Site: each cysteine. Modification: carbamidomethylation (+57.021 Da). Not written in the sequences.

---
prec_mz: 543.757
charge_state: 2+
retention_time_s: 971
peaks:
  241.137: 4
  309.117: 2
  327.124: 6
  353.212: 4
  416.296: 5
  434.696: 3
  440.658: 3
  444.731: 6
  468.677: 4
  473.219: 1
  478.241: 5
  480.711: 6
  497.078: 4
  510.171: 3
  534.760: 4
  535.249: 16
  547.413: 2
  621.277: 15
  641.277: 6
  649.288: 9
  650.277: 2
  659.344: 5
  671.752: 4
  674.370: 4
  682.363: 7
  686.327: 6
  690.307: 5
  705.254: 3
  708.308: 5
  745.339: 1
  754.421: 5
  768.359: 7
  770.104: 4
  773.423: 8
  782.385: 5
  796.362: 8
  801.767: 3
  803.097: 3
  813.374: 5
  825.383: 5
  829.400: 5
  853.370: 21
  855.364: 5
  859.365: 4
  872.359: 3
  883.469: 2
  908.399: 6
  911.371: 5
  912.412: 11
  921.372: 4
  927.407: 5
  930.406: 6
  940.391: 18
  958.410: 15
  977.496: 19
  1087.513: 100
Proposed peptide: RAGGFCFGSK (confidence 99%)
Theoretical neutral mass: 1085.5076 Da
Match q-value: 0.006
Stretches of unproven order: F5-C6
Marked peaks: y6 = 745.339, y8 = 859.365, y9 = 930.406, b6 = 649.288, b7 = 796.362, b8 = 853.370, b9 = 940.391, y9-18 = 912.412, a7 = 768.359, prec-18^2 = 534.760, prec-17^2 = 535.249

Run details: The protein sample was treated with trypsin for digestion. Instrument: timsTOF Pro.